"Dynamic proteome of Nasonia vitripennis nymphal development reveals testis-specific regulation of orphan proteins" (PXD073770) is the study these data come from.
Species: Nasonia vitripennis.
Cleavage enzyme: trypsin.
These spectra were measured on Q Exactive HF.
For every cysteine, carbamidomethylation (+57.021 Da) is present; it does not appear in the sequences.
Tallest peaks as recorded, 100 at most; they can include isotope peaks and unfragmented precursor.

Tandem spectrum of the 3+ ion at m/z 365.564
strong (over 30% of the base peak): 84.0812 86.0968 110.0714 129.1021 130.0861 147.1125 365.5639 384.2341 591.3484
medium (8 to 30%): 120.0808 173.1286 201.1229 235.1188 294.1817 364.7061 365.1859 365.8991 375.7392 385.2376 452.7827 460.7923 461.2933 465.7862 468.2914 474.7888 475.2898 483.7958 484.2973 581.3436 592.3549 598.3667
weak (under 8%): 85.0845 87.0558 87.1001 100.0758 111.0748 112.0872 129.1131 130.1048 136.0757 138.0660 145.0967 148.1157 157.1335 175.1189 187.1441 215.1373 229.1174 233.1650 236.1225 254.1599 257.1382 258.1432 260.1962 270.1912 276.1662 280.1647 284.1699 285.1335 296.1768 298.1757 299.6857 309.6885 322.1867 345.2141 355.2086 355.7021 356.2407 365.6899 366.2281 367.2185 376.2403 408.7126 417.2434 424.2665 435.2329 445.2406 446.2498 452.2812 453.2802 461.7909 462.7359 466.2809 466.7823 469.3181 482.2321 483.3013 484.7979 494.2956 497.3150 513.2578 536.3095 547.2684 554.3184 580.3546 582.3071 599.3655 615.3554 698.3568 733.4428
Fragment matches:
147.1125 y1
345.2141 y3
598.3667 y5
299.6857 y5++
270.1912 b2
384.2341 b3
497.3150 b4
375.7392 b6++
424.2665 b7++
474.7888 b8++
129.1021 y1-H2O
130.0861 y1-NH3
483.3013 y4-H2O
580.3546 y5-H2O
581.3436 y5-NH3
733.4428 b6-NH3
465.7862 b8-H2O++
466.2809 b8-NH3++
129.1131 a1
356.2407 a3
365.5639 parent+++
355.2086 internal RPT
84.0812 imm. K-NH3
86.0968 imm. L/I
87.0558 imm. N
112.0872 imm. R-NH3
85.0845 imm. K-NH3 M+1
87.1001 imm. L/I M+1
130.1048 y1-H2O M+1
148.1157 y1 M+1
365.8991 parent+++ M+1
376.2403 b6++ M+1
385.2376 b3 M+1
466.7823 b8-NH3++ M+1
475.2898 b8++ M+1
599.3655 y5 M+1
First choice: RLNLPRPTK
Confidence: 99%
Modified residues: none; Bond coverage: 6 of 8; Neutral mass: 1093.670 Da; Stretches of unproven order: R1-L2, P5-R6